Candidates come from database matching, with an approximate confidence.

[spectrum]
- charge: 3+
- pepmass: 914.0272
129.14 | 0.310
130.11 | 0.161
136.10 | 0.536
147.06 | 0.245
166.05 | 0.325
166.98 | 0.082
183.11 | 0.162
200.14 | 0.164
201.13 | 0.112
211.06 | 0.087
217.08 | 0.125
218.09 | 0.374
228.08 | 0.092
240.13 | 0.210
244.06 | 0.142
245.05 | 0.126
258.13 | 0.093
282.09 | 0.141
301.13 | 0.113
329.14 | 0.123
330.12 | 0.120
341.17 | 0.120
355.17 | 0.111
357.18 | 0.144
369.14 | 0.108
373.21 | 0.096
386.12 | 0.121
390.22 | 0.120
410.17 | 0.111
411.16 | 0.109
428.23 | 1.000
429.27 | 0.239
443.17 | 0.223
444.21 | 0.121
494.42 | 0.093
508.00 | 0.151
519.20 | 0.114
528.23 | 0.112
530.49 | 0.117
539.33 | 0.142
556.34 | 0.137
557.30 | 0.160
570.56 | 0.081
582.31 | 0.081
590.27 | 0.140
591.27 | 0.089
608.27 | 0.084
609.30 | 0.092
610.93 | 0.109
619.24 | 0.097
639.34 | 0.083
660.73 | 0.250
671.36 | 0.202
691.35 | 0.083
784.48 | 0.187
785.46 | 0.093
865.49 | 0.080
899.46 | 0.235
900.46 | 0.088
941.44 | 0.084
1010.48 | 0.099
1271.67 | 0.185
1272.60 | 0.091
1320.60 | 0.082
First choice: EKS(ph)SDDTT(ph)DAQMDEQDLNEPLAK
Chance of being right: 45%
Runners-up: EKSS(ph)DDTT(ph)DAQMDEQDLNEPLAK, probability 25%; EKS(ph)S(ph)DDTTDAQMDEQDLNEPLAK, probability 5%; EKSSDDT(ph)T(ph)DAQMDEQDLNEPLAK, probability 5%
Protein: Sarcolemmal membrane-associated protein (Slmap, Q3URD3)
Species: Mus musculus
Peak assignments, assuming the first:
129.14	y1-H2O
147.06	y1
166.05	y3^2
200.14	y2-H2O
218.09	y2
240.13	b2-H2O
258.13	b2
373.21	b7-H3PO4^2
428.23	y4
429.27	y4+i
539.33	y5-H2O
557.30	y5
660.73	b11-H2O^2
671.36	y6
784.48	y7
785.46	y7+i
899.46	y8
900.46	y8+i
1010.48	y9-NH3
1271.67	y11
1272.60	y11+i

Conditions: Sampled organism(s): Mus musculus. Mass spectrometer: Orbitrap Fusion Lumos. Fragment m/z values are accurate only to about 0.5.